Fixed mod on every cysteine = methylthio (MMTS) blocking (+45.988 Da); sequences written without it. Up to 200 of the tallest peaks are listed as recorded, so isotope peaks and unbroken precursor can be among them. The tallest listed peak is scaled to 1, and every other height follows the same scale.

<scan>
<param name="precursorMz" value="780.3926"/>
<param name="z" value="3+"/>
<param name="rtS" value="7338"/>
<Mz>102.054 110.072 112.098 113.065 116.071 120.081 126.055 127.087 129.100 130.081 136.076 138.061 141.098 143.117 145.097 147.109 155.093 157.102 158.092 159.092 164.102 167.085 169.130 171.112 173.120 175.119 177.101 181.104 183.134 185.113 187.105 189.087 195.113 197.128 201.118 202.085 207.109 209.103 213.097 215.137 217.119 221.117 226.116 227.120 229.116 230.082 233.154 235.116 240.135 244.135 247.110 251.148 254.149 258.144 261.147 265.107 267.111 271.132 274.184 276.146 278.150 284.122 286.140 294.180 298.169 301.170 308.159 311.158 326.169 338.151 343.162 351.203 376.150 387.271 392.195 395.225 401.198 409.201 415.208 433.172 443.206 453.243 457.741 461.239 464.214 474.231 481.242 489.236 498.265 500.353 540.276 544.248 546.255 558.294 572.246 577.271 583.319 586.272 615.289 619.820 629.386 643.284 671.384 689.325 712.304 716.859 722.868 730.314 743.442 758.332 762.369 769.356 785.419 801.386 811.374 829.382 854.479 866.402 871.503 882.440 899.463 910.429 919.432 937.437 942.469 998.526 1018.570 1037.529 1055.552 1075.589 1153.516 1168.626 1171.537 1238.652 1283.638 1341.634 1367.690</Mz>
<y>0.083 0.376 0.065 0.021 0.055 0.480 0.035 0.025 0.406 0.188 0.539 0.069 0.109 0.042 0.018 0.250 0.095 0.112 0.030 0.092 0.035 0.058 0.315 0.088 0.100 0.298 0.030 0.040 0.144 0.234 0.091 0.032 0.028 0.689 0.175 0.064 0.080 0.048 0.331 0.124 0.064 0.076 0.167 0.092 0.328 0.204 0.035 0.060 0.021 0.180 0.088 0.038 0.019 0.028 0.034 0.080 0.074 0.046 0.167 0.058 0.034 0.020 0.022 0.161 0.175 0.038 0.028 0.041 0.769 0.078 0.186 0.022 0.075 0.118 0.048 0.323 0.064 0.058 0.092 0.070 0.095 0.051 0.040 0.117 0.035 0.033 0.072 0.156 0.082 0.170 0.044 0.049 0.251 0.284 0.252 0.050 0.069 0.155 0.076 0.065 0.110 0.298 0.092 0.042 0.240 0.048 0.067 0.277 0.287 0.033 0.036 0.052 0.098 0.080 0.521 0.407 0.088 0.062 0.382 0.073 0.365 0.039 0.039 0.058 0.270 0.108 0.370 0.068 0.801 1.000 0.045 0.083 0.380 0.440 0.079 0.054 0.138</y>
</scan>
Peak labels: imm E 102.054, imm H 110.072, imm F 120.081, imm Y 136.076, a2 207.109, b4-H2O^2+ 213.097, internal-ASV-H2O 240.135, internal-ASV 258.144, y4-NH3^2+ 271.132, a3 278.150, internal-DIG 286.140, y2 294.180, internal-LND 343.162, y3 395.225, a4 415.208, b4 443.206, y4-H2O 540.276, a5 544.248, y4 558.294, b5 572.246, b11-H2O^2+ 577.271, b11^2+ 586.272, a6 615.289, b6 643.284, y5 671.384, b7-H2O 712.304, b7 730.314, b15-NH3^2+ 769.356, y6 785.419, a8 801.386, b8-H2O 811.374, b8 829.382, y7-NH3 882.440, y7 899.463, b9 942.469, y8 998.526, y9-H2O 1037.529, y9 1055.552, b11-H2O 1153.516, y10 1168.626, b11 1171.537, b13 1341.634
Suggested sequence: AYAHEASVLNDIGVNNLYTFK [very high]
Molecular formula: C106H159N27O33 | Monoisotopic mass: 2338.1594 Da | Share of listed intensity explained: 40% | Bonds covered: 15 of 20 | Observed mass: 2338.156 Da

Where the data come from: The sample was sourced from Campylobacter jejuni subsp. jejuni 81116. Experimental condition: strain: 81116; genome: CP000814; material: cells; extract: periplasmic proteins (osmotic shock, TCA precipitation); medium: BHI with 5% fetal bovine serum; time: 16-18 h; setting: microaerobic, 37 °C. Proteolysis was carried out with trypsin. Mass spectrometer used: Q Exactive.